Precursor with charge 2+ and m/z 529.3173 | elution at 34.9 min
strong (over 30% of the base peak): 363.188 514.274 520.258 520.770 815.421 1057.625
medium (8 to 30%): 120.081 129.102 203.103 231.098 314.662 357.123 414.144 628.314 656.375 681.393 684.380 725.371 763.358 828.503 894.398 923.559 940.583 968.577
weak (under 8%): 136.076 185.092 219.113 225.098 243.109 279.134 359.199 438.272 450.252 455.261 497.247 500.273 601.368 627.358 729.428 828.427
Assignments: 500.273 is b4, 968.577 is b8, 940.583 is a8, 1057.625 is prec
First choice: KELEKQLVA
Estimated probability: 50%
Lower-ranked matches: TELLGNLKAV - 5%
Another sequence also explains some of the peaks.
Measured neutral mass: 1056.620 Da
Probable co-eluting peptide: QNMGLPQNR [z=2] - 243.109 is b2, 514.274 is y4, 627.358 is y5, 684.380 is y6, 815.421 is y7

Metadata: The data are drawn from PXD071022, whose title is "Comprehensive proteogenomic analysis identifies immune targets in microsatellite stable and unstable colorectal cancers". Material from Homo sapiens was analysed. Recorded for this sample: material: primary tumor tissue (colon); clinical group: colorectal adenocarcinoma; extract: HLA class I peptides (W6/32 immunoprecipitation). Note that the peptides were measured with no protease digestion. The instrument used was Orbitrap Ascend.